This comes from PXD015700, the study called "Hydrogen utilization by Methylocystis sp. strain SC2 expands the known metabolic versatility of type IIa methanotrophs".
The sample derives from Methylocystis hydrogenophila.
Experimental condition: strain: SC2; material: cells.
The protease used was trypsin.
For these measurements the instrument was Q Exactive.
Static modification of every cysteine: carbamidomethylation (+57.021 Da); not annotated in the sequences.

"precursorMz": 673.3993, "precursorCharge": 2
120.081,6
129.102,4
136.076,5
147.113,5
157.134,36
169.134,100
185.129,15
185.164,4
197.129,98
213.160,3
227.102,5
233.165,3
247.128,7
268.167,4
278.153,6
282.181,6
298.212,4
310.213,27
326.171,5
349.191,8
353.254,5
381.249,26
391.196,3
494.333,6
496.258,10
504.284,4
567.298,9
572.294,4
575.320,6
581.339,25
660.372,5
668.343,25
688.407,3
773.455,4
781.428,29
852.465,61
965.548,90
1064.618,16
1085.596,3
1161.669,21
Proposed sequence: AIPVIAITAFAMK
ID confidence: 99%
Modifications: none; Chemical formula: C64H108N14O15S; Bond coverage: 11 of 12
Interpreted peaks: 120.081 imm(F), 129.102 y1-H2O, 147.113 y1, 157.134 a2, 169.134 int(PV-CO), 185.129 b2, 185.164 int(VI-CO), 197.129 int(PV), 213.160 int(VI), 278.153 y2, 282.181 b3, 298.212 int(IAI), 310.213 int(IPV), 349.191 y3, 353.254 a4, 381.249 b4, 391.196 int(TAFA), 494.333 b5, 496.258 y4, 567.298 y5, 581.339 y11 2+, 668.343 y6, 781.428 y7, 852.465 y8, 965.548 y9, 1064.618 y10, 1161.669 y11